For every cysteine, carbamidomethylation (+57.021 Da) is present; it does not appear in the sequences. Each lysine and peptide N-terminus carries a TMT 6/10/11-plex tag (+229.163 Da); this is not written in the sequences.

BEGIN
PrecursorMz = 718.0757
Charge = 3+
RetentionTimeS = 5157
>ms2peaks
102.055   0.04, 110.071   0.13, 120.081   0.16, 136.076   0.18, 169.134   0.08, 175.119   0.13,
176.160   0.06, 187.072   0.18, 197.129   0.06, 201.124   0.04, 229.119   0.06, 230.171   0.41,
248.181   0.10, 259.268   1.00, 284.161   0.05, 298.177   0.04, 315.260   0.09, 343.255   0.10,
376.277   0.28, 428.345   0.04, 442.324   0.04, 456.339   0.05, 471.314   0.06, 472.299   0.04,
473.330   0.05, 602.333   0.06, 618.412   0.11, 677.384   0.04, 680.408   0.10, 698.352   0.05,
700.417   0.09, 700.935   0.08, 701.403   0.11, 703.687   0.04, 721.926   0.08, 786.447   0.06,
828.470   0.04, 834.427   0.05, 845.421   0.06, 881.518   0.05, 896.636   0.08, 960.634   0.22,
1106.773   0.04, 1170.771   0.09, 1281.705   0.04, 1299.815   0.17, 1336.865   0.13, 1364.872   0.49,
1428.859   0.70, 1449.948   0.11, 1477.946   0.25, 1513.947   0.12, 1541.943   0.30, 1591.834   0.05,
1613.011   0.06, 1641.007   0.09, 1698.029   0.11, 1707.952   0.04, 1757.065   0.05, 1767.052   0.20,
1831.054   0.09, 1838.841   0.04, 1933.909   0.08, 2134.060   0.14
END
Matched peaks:
| m/z | ion |
|---|---|
| 102.055 | immonium E |
| 136.076 | immonium Y |
| 187.072 | y2-H2O |
| 230.171 | whole tag |
| 315.260 | a1 |
| 343.255 | b1 |
| 428.345 | a2 |
| 456.339 | b2 |
| 881.518 | b11²⁺ |
| 896.636 | b4-CH4SO |
| 960.634 | b4 |
| 1106.773 | b6-CH4SO |
| 1170.771 | b6 |
| 1299.815 | b7 |
| 1428.859 | b8 |
| 1477.946 | b9-CH4SO |
| 1513.947 | a9 |
| 1541.943 | b9 |
| 1641.007 | b10-CH4SO |
| 1698.029 | b11-CH4SO |
| 1831.054 | b12-H2O |
Ranked matches:
1) IIM(ox)KPLEELYGSVEG (0.90)
PTMs: oxidation on M3
Molecular formula: C92[13C]8H164N18[15N]2O29S
Theoretical neutral mass: 2151.1903 Da
Mass error: +7.0 ppm
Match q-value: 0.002
Protein: UPF0342 protein YheA (yheA, O07542)
Location: 103-117
Neutral mass: 2151.205 Da

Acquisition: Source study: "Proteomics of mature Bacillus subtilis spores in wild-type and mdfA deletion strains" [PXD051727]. Organism of origin: Bacillus subtilis PY79. Experimental condition: strain: PY79; material: mature spores; extract: high pH reversed-phase peptide fraction; fraction: 4. Cleaved with trypsin. The peptides were measured on Orbitrap Fusion.